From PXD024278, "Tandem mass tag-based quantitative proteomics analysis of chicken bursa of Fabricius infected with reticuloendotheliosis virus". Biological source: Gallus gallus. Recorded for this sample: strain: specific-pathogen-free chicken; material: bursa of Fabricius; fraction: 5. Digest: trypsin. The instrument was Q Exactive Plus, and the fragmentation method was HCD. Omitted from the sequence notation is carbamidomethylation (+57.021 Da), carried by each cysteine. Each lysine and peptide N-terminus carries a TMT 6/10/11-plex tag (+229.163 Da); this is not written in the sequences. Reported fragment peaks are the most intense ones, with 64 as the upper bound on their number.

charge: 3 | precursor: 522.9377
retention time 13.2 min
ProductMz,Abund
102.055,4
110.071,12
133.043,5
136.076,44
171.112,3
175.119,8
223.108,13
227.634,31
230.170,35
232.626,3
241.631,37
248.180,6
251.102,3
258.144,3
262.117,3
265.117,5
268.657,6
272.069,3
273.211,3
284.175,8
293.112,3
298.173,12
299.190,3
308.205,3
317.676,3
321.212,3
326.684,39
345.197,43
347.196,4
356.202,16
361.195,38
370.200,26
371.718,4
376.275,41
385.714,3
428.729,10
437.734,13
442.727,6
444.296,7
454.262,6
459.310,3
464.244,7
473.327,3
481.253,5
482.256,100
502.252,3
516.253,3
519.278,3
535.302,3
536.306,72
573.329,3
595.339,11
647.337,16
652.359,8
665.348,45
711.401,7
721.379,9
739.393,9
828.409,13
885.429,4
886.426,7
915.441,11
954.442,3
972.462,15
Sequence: N(deam)HLGSYECK
Posterior probability: 99%
Theoretical neutral mass: 1565.7914 Da | Share of listed intensity explained: 82% | Backbone bonds with an ion: 8 of 8 | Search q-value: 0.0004 | Species: Gallus gallus | Stretches of unproven order: none
Assigned peaks: E immonium at 102.055; H immonium at 110.071; C(cam) immonium at 133.043; Y immonium at 136.076; internal-LG at 171.112; internal-SY-CO at 223.108; intact tag at 230.170; b2-H2O++ at 232.626; b2++ at 241.631; internal-SY at 251.102; internal-LGS at 258.144; internal-YE-CO at 265.117; y2++ at 268.657; internal-YE at 293.112; b3++ at 298.173; b4-H2O++ at 317.676; b4++ at 326.684; b1 at 345.197; b5-H2O++ at 361.195; b5++ at 370.200; y1 at 376.275; b6-H2O++ at 442.727; a2 at 454.262; b2-H2O at 464.244; b2 at 482.256; b7++ at 516.253; y2-NH3 at 519.278; y2 at 536.306; b3 at 595.339; y3-H2O at 647.337; b4 at 652.359; y3 at 665.348; a5 at 711.401; b5-H2O at 721.379; b5 at 739.393; y4 at 828.409; b6-NH3 at 885.429; y5 at 915.441; y6 at 972.462